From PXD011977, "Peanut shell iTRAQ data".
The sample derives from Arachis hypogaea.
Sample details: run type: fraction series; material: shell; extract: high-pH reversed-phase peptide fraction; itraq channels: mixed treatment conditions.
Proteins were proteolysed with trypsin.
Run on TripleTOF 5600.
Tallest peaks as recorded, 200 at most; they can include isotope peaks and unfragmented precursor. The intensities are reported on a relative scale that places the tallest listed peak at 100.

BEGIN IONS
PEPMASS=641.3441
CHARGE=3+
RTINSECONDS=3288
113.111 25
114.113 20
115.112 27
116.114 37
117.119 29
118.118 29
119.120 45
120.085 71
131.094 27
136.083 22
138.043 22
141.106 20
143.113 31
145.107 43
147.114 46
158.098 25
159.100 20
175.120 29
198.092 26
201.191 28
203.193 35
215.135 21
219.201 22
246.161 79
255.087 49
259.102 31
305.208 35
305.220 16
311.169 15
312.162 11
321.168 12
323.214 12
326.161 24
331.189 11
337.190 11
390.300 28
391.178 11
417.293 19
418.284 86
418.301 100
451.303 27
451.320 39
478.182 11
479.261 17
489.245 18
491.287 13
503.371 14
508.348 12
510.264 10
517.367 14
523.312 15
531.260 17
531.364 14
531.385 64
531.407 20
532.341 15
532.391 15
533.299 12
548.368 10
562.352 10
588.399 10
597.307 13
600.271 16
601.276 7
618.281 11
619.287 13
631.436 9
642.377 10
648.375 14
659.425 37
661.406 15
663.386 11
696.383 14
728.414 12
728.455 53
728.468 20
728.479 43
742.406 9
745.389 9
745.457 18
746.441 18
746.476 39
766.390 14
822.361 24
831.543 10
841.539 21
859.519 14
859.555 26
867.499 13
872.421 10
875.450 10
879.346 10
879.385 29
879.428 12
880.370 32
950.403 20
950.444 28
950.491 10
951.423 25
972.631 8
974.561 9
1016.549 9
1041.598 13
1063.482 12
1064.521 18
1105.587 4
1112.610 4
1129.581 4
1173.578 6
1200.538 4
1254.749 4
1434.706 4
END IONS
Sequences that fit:
  [+304.2054]-IIQSLLAGGFEQDAR | 0.99
Error: -24.5 ppm
Bonds covered: 11 of 14
Residues the ladder does not order: Q3-S4, G9-F10, Q12-D13
Fragment assignments: reporter ion at 113.111 | reporter ion at 114.113 | reporter ion at 115.112 | reporter ion at 116.114 | reporter ion at 117.119 | reporter ion at 118.118 | reporter ion at 119.120 | y(1) at 175.120 | y(2) at 246.161 | a(1) at 390.300 | b(1) at 418.301 | y(4) at 489.245 | b(2) at 531.385 | b(2) isotope at 532.391 | y(5)-H2O at 600.271 | y(5)-H2O isotope at 601.276 | y(5) at 618.281 | a(3) at 631.436 | b(4)-H2O at 728.455 | b(4) at 746.476 | y(7) at 822.361 | b(5)-H2O at 841.539 | b(5) at 859.555 | y(8) at 879.385 | y(9) at 950.444 | b(6) at 972.631